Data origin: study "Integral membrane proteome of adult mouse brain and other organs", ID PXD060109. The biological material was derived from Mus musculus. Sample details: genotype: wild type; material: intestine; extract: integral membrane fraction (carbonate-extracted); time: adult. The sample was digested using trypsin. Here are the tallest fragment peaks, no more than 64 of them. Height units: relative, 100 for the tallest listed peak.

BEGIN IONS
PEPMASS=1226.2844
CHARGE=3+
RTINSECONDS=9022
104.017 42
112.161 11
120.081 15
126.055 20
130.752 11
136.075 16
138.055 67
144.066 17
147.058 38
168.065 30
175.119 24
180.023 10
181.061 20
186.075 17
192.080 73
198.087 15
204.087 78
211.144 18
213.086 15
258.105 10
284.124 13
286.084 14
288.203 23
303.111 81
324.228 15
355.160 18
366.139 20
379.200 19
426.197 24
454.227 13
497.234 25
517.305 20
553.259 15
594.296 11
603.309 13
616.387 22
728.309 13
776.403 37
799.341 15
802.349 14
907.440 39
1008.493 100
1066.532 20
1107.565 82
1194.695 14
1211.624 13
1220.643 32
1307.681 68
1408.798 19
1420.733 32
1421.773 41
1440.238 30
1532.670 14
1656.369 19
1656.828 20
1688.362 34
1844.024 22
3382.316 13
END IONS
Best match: C[+71.0371]QPDAAAAPSFM[+15.9949]HSVFSPLLVLSLVTMC[+57.0215]VTQLR - 0.30
Precursor neutral mass: 3675.831 Da
Fragment assignments: 120.081 is immonium F, 147.058 is a1, 175.119 is y1, 211.144 is internal PL, 213.086 is internal PD, 258.105 is internal DAA, 284.124 is internal PDA, 286.084 is b2-NH3, 288.203 is y2, 303.111 is b2, 324.228 is internal PLL, 355.160 is internal PDAA, 426.197 is internal PDAAA, 454.227 is y7++, 497.234 is internal PDAAAA, 517.305 is y4, 616.387 is y5, 728.309 is b7, 776.403 is y6, 799.341 is b8, 907.440 is y7, 1008.493 is y8, 1107.565 is y9, 1220.643 is y10, 1307.681 is y11